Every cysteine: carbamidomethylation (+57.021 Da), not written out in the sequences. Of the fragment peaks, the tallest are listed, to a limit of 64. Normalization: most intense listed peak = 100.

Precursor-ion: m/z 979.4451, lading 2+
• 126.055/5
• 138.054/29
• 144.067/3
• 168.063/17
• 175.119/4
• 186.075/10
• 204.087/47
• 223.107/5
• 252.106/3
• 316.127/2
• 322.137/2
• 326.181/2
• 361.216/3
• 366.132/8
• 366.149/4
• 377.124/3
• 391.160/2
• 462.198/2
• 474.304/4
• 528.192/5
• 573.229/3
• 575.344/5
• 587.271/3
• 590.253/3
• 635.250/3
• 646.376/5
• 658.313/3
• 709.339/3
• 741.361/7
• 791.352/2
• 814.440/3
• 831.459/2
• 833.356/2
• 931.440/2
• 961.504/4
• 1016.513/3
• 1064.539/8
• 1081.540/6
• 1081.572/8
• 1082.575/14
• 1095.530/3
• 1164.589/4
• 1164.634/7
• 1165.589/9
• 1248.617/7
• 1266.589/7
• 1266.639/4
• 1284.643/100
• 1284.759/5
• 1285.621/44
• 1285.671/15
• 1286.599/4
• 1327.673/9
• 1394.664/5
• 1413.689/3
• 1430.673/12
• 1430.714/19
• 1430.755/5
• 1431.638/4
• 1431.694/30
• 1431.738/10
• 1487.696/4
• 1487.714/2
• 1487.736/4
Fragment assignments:
Y1: 1284.643
HexNAc oxonium: 204.087
HexNAc fragment oxonium: 138.054
Y1+Fuc: 1430.714
HexNAc-2H2O oxonium: 168.063
HexNAc-H2O oxonium: 186.075
HexHexNAc oxonium: 366.132
Y0: 1081.572
y5: 575.344
a2: 223.107
y6: 646.376
Hex2HexNAc oxonium: 528.192
y4: 474.304
y1: 175.119
b6-H2O: 590.253
HexNAc fragment oxonium: 144.067
y3: 361.216
y8-NH3: 814.440
b8-NH3: 791.352
b3: 322.137
y8: 831.459
Y2: 1487.714
Rank 1: SYAN(HexNAc2Hex2Fuc1)ATLSVR (highly likely, 90%)
Matched intensity: 51%; Backbone bonds with an ion: 7 of 9; Order not shown by the fragments: S1-Y2, S8-V9

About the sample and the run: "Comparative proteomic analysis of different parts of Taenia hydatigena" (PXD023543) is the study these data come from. Taxonomy: Taenia hydatigena. Cyst parts ground in liquid nitrogen with protease inhibitors, centrifuged, filtered; SDS-PAGE, gel bands in-gel digested; nanoLC-MS/MS on LTQ Orbitrap Velos, DDA top 8, HCD; Mascot search against Taenia solium database, iBAQ label-free quantification. Cleaved with trypsin.